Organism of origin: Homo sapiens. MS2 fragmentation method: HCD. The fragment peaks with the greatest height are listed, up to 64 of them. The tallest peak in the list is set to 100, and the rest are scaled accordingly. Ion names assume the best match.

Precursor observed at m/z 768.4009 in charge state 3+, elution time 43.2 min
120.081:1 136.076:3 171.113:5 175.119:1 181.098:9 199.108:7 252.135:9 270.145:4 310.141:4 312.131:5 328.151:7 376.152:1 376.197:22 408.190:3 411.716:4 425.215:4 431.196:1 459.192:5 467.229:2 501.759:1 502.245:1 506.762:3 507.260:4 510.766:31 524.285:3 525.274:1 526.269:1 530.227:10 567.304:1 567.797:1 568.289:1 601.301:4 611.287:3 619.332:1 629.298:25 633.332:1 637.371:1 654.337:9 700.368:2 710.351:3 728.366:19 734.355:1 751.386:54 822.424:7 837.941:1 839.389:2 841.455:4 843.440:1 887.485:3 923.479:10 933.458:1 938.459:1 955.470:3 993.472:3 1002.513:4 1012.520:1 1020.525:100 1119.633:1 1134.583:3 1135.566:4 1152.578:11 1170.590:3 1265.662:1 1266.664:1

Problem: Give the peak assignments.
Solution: y1 175.119, y6 654.337, y7 751.386, y7²⁺ 376.197, y8 822.424, y8²⁺ 411.716, y9 923.479, y10 1020.525, y10²⁺ 510.766, y11²⁺ 567.304, y18²⁺ 887.485, b2 199.108, b3 328.151, b4 459.192, b5 530.227, b6 629.298, b7 728.366, b8 841.455, b10 1012.520, b12 1170.590, y7-NH3 734.355, y10-H2O 1002.513, y10-H2O²⁺ 501.759, b2-H2O 181.098, b3-H2O 310.141, b6-H2O 611.287, b7-H2O 710.351, b9-NH3 938.459, b12-H2O 1152.578, b13-H2O 1265.662, a2 171.113, a4 431.196, a6 601.301, a7 700.368, PTA-H2O internal 252.135, PTA internal 270.145, b13-H2O iso1 1266.664

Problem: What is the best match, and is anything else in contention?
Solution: PTEMAVVLNGGTIPTAPPSHTGR - 99%

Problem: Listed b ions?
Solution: b2, b3, b4, b5, b6, b7, b8, b10 and b12.

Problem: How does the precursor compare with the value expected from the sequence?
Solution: Error +3.0 ppm vs. calculated m/z 768.3986.

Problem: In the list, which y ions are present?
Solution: y1, y6, y7, y8, y9, y10, y11 and y18.